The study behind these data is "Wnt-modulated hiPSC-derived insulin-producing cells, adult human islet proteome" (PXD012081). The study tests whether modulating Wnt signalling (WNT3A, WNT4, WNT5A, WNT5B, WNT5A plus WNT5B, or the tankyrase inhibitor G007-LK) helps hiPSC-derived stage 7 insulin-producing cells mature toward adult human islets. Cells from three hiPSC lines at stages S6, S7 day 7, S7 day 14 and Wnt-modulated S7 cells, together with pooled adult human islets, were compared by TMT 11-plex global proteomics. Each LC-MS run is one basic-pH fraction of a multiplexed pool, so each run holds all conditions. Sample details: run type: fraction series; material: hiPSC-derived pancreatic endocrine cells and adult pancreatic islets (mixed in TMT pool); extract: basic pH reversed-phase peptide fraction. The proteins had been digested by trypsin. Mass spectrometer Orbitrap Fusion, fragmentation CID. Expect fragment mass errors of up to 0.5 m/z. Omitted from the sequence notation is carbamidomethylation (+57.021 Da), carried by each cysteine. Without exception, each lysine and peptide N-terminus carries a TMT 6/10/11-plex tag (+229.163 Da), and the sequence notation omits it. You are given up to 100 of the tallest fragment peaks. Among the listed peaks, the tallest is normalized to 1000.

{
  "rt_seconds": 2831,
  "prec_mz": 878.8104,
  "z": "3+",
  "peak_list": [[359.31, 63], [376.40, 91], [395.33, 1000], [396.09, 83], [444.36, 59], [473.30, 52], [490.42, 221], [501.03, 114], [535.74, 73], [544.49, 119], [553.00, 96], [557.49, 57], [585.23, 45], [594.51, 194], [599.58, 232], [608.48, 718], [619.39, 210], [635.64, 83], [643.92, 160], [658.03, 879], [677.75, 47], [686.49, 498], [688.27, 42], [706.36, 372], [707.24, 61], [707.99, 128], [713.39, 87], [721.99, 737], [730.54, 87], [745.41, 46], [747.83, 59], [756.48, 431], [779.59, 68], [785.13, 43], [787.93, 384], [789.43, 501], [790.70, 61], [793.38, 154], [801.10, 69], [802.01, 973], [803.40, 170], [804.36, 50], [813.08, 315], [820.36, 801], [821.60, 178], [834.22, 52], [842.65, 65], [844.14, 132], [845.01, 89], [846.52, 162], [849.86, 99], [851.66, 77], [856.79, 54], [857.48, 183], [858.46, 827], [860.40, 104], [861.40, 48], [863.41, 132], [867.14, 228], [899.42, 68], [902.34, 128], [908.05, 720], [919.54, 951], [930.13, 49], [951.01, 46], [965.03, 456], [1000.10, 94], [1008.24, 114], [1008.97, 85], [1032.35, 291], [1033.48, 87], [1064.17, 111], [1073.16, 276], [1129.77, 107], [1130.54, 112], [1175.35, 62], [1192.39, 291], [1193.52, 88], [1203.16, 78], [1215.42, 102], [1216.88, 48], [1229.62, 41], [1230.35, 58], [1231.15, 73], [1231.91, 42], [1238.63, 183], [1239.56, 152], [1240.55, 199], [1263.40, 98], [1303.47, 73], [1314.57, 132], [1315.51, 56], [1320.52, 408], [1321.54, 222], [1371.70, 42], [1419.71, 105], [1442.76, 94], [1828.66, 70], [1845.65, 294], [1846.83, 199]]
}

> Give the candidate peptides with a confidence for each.
1. SKDPNSQVGACIVNSENK, near certain

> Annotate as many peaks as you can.
- 376.40: y(1)
- 490.42: y(2)
- 619.39: y(3)
- 706.36: y(4)
- 820.36: y(5)
- 919.54: y(6)
- 1032.35: y(7)
- 1192.39: y(8)
- 1263.40: y(9)
- 1320.52: y(10)
- 1419.71: y(11)
- 789.43: b(3)
- 395.33: b(3)++
- 501.03: b(5)++
- 544.49: b(6)++
- 1215.42: b(7)
- 608.48: b(7)++
- 1314.57: b(8)
- 658.03: b(8)++
- 1371.70: b(9)
- 686.49: b(9)++
- 1442.76: b(10)
- 721.99: b(10)++
- 802.01: b(11)++
- 858.46: b(12)++
- 908.05: b(13)++
- 965.03: b(14)++
- 1008.97: b(15)++
- 1073.16: b(16)++
- 1130.54: b(17)++
- 359.31: y(1)-NH3
- 473.30: y(2)-NH3
- 688.27: y(4)-H2O
- 803.40: y(5)-NH3
- 902.34: y(6)-NH3
- 1064.17: b(16)-H2O++
- 793.38: b(11)-NH3++ or b(11)-H2O++
- 707.24: y(4) 13C
- 804.36: y(5)-NH3 13C
- 1033.48: y(7) 13C
- 1193.52: y(8) 13C
- 1315.51: b(8) 13C
- 1321.54: y(10) 13C

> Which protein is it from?
Deoxycytidylate deaminase (DCTD, P32321), residues 30 to 47.

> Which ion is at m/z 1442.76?
The signal at m/z 1442.76 is annotated b(10): the first 10 residues (SKDPNSQVGA), charge 1+.

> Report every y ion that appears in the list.
y1, y2, y3, y4, y5, y6, y7, y8, y9, y10 and y11.